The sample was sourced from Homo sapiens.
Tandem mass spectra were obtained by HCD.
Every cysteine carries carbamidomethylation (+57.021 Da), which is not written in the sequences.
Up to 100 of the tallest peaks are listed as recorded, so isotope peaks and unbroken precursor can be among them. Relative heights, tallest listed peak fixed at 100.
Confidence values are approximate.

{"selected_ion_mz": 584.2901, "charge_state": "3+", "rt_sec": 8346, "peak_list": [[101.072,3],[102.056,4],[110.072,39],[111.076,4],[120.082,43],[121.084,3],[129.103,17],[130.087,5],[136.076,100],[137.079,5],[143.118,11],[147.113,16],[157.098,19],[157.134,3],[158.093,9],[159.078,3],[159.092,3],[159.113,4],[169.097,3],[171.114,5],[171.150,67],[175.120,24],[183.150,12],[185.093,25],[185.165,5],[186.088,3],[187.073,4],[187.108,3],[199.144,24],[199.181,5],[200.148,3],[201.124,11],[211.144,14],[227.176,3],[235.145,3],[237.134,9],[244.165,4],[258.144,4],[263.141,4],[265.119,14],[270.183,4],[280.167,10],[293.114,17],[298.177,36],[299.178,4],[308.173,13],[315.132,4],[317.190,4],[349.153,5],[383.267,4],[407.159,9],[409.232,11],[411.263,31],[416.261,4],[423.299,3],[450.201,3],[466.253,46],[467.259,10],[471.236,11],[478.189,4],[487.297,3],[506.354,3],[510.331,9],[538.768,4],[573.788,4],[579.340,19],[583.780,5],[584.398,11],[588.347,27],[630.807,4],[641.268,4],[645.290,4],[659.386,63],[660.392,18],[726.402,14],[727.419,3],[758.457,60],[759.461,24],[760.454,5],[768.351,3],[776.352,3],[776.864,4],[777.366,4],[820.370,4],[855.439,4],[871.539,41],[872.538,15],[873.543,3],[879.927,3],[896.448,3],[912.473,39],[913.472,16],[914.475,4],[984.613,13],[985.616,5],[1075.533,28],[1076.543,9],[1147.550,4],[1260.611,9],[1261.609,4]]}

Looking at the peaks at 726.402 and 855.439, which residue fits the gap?
With a residue mass of 129.043, glutamine (Q) with deamidation matches the gap of 129.037.

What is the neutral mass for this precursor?
The expression (m/z − 1.00728) × 3 evaluates to 1749.848 Da.

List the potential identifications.
VVYENAYGQ[Deamidated]FIGPHR (0.99)

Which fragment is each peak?
102.056	immonium E
110.072	immonium H
111.076	immonium H 13C
120.082	immonium F
121.084	immonium F 13C
136.076	immonium Y
137.079	immonium Y 13C
143.118	internal IG-CO
158.093	y1-NH3
159.078	internal GQ[Deamidated]-CO
171.114	internal IG
171.150	a2
175.120	y1
186.088	internal NA
187.073	internal GQ[Deamidated]
199.144	b2
200.148	b2 13C
235.145	internal VY-CO
263.141	internal VY
265.119	internal YE-CO
293.114	internal YE
315.132	internal ENA
349.153	internal NAY
407.159	internal YEN
409.232	y3
466.253	y4
467.259	y4 13C
573.788	y10 2+
579.340	y5
630.807	y11 2+
726.402	y6
768.351	y13-NH3 2+
776.864	y13 2+
777.366	y13 2+ 13C
855.439	y7
912.473	y8
913.472	y8 13C
914.475	y8 13C2
1075.533	y9
1076.543	y9 13C
1260.611	y11
1261.609	y11 13C